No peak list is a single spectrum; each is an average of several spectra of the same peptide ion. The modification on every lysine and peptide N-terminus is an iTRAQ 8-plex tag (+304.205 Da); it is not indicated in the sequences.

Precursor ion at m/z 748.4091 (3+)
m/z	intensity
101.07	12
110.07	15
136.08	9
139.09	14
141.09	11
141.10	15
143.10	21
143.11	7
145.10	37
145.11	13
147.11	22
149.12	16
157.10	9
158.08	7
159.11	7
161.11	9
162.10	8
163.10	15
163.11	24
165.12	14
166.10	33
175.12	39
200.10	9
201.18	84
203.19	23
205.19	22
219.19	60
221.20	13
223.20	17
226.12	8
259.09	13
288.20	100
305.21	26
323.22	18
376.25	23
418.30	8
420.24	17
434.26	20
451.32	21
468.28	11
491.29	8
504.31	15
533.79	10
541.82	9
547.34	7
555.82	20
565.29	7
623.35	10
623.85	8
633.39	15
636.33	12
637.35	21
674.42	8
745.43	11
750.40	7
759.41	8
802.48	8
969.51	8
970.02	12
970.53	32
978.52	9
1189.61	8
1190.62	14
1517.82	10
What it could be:
1) DKEEYPQSAAIDLR (0.99)
Modified residues: only the fixed ones
Elemental formula: C84[13C]14H159N25[15N]2O32
Cleavages seen: 7 of 13
What each peak is:
| m/z | ion |
|---|---|
| 175.12 | y1 +R |
| 288.20 | y2 +L |
| 745.43 | y7 |
| 970.53 | y9 +PQ |
| 420.24 | b1 +D |
| 491.29 | b3(2+) +KE |
| 555.82 | b4(2+) +E |
| 637.35 | b5(2+) +Y |
| 978.52 | b12(2+) |
| 969.51 | b12-18(2+) |
| 970.02 | b12-17(2+) |
| 101.07 | immonium Q |
| 136.08 | immonium Y |
| 305.21 | tag ion |

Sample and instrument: Sample source (organism): Escherichia coli. Ions fragmented via HCD.